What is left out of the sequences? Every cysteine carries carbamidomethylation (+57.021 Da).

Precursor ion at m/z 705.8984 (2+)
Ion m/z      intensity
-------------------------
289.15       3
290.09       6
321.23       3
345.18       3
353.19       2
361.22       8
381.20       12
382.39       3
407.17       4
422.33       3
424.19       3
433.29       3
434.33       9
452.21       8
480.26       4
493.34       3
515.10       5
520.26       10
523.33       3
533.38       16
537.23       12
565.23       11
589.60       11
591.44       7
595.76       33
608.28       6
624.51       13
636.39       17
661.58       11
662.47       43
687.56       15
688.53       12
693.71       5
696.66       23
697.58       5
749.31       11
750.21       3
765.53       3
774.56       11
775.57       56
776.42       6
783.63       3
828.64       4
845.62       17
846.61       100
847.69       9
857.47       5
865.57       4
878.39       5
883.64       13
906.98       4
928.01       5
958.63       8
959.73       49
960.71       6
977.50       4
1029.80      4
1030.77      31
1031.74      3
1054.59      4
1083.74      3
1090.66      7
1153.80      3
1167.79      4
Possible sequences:
1. YGCALAIEVLK(+8.01)R(+10.01) [very high, 99%]
Molecular formula: C50[13C]12H105N11[15N]6O17S; Calculated mass: 1409.7820 Da; Precursor error: +0.2 ppm; Explained intensity: 67%; Cleavages seen: 10 of 11; Residues whose order the peaks leave open: K11-R12
Assignments:
y2	321.23
y3	434.33
y4	533.38
y5	662.47
y6	775.57
y7	846.61
y8	959.73
y9	1030.77
y10^2	595.76
y11^2	624.51
b3	381.20
b4	452.21
b5	565.23
b6	636.39
b7	749.31
b8	878.39
b9	977.50
b10	1090.66
y7-H2O	828.64
a3	353.19
a4	424.19
a5	537.23
b3 13C	382.39
b7 13C	750.21
y6 13C	776.42
y7 13C	847.69
y8 13C	960.71
y9 13C	1031.74

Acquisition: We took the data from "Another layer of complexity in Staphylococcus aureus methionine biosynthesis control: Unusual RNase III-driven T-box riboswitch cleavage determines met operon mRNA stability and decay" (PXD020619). Sample: Staphylococcus aureus subsp. aureus str. Newman. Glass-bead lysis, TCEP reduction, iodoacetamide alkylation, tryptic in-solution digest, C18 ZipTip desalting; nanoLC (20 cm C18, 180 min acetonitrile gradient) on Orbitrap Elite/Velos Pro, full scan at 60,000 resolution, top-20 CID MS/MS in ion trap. Experimental condition: strain: Newman; material: cells; medium: chemically defined medium without methionine; treatment: methionine addition after methionine deprivation; dose: 10 mM methionine. Proteolysis: trypsin. The fragment scans are low resolution (about ±0.5 m/z).